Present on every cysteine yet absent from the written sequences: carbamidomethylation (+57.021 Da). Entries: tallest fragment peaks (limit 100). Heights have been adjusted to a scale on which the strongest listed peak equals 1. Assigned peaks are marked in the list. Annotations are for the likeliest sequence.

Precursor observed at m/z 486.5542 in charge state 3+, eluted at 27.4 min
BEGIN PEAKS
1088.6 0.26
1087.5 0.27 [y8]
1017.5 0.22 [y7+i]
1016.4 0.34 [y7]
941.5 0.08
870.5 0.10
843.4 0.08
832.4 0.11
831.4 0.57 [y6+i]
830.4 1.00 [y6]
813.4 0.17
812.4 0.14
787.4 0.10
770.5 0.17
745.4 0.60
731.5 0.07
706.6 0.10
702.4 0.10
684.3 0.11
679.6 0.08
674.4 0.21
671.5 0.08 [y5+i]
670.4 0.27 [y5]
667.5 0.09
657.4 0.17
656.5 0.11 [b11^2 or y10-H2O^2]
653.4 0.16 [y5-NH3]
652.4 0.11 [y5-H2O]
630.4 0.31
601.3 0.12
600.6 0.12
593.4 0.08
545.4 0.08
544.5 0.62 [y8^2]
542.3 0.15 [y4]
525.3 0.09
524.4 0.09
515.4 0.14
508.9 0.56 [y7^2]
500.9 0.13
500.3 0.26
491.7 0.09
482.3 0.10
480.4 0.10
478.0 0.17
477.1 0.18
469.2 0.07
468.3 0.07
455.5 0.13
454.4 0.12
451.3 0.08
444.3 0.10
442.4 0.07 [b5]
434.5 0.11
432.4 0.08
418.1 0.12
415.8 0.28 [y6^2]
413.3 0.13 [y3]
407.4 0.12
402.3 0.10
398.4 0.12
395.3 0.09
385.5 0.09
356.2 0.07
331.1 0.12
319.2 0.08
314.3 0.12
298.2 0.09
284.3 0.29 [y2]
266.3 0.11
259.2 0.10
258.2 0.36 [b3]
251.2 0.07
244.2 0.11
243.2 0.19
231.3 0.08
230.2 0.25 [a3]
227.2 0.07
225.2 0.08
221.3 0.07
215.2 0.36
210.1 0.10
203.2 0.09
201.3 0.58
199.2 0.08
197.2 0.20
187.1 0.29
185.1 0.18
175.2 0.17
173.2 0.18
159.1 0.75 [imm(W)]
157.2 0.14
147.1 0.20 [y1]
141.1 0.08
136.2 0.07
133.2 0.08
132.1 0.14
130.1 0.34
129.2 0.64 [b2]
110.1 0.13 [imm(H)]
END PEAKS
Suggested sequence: GAELAWCQEEHK (99%)
Elemental formula: C62H92N18O21S | Theoretical neutral mass: 1456.6405 Da | Share of listed intensity explained: 42% | Backbone bonds with an ion: 10 of 11 | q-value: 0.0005 | Species: Homo sapiens | Observed mass: 1456.641 Da | Order not fixed by the main ion series: G1-A2

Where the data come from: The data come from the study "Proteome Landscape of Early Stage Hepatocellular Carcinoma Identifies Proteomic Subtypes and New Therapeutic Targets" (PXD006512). Biological source: Homo sapiens. For digestion, trypsin was used. Fragmentation was carried out by HCD, with Orbitrap Fusion as the instrument. Expect fragment mass errors of up to 0.5 m/z.